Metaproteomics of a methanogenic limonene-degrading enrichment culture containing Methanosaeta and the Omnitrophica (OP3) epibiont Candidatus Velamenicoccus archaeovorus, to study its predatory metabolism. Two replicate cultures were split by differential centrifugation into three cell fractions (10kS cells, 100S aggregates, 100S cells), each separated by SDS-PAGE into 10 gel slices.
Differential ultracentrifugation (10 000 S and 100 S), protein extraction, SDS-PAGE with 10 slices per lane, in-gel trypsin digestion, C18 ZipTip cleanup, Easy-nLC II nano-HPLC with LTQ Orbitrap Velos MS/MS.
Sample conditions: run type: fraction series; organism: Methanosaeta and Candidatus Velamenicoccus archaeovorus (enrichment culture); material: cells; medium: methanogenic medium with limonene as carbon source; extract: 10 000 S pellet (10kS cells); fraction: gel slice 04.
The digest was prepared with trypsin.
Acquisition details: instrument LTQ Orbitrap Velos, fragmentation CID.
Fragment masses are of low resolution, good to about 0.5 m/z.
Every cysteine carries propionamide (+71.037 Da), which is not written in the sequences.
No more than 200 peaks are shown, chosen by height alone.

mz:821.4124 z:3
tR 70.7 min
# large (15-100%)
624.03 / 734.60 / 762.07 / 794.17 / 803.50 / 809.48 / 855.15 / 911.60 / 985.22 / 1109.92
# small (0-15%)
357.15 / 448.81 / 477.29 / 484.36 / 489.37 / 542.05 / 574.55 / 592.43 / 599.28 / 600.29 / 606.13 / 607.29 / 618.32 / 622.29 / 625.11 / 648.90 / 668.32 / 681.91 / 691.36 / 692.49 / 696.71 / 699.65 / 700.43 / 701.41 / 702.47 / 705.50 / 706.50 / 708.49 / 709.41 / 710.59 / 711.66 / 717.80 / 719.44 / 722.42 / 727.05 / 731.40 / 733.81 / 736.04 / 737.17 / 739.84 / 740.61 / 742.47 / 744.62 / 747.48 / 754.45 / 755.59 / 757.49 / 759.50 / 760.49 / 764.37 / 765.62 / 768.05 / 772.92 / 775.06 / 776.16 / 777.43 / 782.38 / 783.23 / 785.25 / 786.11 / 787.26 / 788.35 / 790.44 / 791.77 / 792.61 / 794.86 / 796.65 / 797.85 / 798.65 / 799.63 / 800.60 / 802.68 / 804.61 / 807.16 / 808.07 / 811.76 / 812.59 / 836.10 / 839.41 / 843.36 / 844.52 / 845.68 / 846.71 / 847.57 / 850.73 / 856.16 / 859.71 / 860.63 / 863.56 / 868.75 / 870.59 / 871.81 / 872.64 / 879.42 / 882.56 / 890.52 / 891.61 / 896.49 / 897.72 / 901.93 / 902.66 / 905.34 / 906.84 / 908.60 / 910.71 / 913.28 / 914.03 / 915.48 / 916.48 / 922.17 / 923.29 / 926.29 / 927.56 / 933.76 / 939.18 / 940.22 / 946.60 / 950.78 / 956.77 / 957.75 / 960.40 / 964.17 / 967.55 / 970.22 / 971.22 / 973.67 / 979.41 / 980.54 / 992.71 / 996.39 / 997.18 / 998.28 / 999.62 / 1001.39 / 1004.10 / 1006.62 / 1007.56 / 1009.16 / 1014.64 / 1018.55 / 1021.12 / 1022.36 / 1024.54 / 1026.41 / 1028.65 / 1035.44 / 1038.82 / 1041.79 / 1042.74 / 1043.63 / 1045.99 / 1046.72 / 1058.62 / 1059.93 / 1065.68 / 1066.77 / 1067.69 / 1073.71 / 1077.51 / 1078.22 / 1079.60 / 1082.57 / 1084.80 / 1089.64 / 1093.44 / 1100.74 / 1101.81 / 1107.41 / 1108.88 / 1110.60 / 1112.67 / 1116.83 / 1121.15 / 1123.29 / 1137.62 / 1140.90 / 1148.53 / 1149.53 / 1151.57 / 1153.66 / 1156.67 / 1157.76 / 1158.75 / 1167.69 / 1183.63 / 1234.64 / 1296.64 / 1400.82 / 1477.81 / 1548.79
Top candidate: QDSYM[Oxidation]IGELLLTDAHGGLVAASGK [99%]
Elemental formula: C106H172N28O37S | Theoretical neutral mass: 2461.2159 Da | Mass error: -0.2 ppm | Matched intensity: 30% | Bond coverage: 14 of 23 | Order taken from the database: Q1-D2, G7-E8, G17-K24
Annotation: 648.90 (y14++), 702.47 (y8), 705.50 (y15++), 734.60 (y22-H2O+++), 739.84 (b13-H2O++ or b13-NH3++), 759.50 (y9), 760.49 (y9 isotope), 762.07 (y16++), 794.17 (b7-NH3), 855.15 (y18++), 896.49 (y10), 911.60 (y19++), 967.55 (y11), 985.22 (y20++), 1066.77 (y21++), 1082.57 (y12), 1109.92 (y22++), 1183.63 (y13), 1296.64 (y14)